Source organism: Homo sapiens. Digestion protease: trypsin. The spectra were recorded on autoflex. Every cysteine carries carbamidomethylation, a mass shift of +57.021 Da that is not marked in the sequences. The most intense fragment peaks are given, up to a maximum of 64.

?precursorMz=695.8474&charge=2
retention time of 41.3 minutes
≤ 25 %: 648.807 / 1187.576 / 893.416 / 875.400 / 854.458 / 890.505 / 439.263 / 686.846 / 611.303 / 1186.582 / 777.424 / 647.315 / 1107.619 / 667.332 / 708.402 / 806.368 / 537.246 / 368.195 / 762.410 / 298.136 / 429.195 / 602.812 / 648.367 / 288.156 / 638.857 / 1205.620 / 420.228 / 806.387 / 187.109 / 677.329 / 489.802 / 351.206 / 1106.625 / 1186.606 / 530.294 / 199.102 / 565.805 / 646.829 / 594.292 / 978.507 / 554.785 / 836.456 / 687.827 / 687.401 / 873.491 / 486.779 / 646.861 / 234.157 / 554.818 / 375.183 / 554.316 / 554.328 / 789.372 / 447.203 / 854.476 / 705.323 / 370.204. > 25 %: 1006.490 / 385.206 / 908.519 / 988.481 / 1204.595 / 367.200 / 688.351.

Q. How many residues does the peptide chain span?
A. It has 13 residues.

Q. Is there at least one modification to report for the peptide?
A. Yes, record phosphorylation on S3.

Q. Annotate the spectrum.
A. 187.109 y2+ +PA, 288.156 y3+ +T, 385.206 y4+ +P, 854.458 y9+, 537.246 b4+, 705.323 b6+ +PA, 806.387 b7+ +T, 893.416 b8+ +S, 447.203 b8++, 1006.490 b9+ +I, 1204.595 b11+ +PT, 602.812 b11++, 367.200 y4-H2O+, 836.456 y9-H2O+, 439.263 b4-H3PO4+, 708.402 b7-H3PO4+, 875.400 b8-H2O+, 908.519 b9-H3PO4+, 988.481 b9-H2O+, 1106.625 b11-H3PO4+, 1186.582 b11-H2O+, 1187.576 b11-NH3+, 594.292 b11-NH3++, 978.507 a9+, 646.861 prec-H3PO4++, 686.846 prec-H2O++

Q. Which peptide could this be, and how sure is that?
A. KQS[Phospho]LPATSIPTPA
Confidence in the match: 0.99
Not ruled out: none

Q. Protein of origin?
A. E3 SUMO-protein ligase RanBP2 (RANBP2, P49792), residues 1507 to 1519.

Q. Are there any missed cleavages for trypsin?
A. 1 altogether: after K1.

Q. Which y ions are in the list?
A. y2, y3, y4 and y9.

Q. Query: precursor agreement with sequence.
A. Theoretical m/z 695.8525; mass error -7.4 ppm.